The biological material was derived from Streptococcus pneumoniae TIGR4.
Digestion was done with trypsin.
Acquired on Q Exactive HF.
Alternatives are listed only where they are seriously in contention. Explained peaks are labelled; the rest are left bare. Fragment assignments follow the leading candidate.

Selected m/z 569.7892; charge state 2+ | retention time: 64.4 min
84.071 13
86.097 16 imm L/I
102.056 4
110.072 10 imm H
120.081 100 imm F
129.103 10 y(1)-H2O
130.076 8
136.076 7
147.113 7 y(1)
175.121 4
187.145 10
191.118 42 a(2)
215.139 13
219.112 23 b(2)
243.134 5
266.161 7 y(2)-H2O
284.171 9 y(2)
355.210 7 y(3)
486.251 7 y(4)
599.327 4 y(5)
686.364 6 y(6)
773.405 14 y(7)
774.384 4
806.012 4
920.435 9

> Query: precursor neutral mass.
1137.564 Da, found by subtracting 1.00728 from the m/z and multiplying the difference by 2.

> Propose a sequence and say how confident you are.
FAFSSIMAHK (prob. 99%)

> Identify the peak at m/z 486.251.
m/z 486.251 is y(4): the last 4 residues (MAHK), charge 1+.

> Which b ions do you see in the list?
b2.

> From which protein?
ABC transporter, permease protein (SP_0787, A0A0H2UPB4), residues 6 to 15.